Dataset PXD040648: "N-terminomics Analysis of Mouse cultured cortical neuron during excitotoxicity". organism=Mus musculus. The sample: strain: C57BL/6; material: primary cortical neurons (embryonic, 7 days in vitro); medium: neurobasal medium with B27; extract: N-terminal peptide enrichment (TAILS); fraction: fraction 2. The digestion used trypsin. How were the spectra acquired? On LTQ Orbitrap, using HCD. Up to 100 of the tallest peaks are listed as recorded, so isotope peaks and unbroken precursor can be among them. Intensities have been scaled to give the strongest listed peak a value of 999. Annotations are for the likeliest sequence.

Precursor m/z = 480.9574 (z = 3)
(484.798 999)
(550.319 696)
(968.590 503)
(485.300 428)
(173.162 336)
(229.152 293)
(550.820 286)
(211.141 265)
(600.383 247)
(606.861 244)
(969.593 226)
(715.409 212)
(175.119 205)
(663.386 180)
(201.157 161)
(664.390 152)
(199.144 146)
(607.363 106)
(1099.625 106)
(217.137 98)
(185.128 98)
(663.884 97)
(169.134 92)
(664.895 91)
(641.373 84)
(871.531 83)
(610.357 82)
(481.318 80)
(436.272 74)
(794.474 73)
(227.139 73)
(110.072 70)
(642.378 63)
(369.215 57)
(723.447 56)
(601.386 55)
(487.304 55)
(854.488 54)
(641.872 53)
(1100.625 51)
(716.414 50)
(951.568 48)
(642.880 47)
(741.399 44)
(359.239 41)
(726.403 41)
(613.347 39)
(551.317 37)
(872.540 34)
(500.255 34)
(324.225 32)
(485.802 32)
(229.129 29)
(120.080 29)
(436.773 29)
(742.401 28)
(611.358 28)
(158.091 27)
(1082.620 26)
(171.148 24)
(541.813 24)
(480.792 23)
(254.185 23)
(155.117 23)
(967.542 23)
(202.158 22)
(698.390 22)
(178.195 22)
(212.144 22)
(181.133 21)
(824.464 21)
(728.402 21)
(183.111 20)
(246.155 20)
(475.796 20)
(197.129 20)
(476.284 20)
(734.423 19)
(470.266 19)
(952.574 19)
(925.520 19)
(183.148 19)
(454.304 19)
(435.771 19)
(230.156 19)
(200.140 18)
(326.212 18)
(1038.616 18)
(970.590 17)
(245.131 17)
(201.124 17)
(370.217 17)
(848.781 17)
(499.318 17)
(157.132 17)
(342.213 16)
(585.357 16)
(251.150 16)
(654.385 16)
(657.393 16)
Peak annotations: 484.80: y8^2 | 550.32: y9^2 | 968.59: y8 | 485.30: y8^2 13C | 229.15: b2 | 550.82: y9^2 13C | 211.14: b2-18 | 600.38: y5 | 606.86: y10^2 | 969.59: y8 13C | 715.41: y6 | 175.12: y1 | 201.16: a2 | 607.36: y10^2 13C | 1099.63: y9 | 217.14: int(IM-28) | 185.13: int(LA) | 871.53: y7 | 610.36: int(PK(me2)DIQ) | 436.27: y7^2 | 369.22: int(PK(me2)D) | 601.39: y5 13C | 487.30: y4 | 1100.63: y9 13C | 716.41: y6 13C | 951.57: y8-17 | 359.24: y3 | 551.32: y9^2 13C2 | 872.54: y7 13C | 500.26: int(MPK(me2)D) | 324.23: b3-18 | 485.80: y8^2 13C2 | 229.13: y2-17 | 436.77: y7^2 13C | 611.36: int(PK(me2)DIQ) 13C | 158.09: y1-17 | 1082.62: b9 | 541.81: b9^2 | 254.19: int(PK(me2)) | 202.16: a2 13C | 698.39: y6-17 | 212.14: b2-18 13C | 824.46: b7-17 | 246.16: y2 | 475.80: y8-18^2 | 476.28: y8-17^2 | 470.27: y4-17 | 952.57: y8-17 13C | 230.16: b2 13C | 970.59: y8 13C2 | 245.13: int(IM) | 370.22: int(PK(me2)D) 13C | 157.13: int(LA-28) | 342.21: y3-17 | 657.39: y11^2
Best match: (me2)-VTIMPK(me2)DIQLAR
Probability correct: 90%
Error: -2.1 ppm; Cleavages seen: 11 of 11; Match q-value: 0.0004; Observed mass: 1439.850 Da; Residues whose order the peaks leave open: none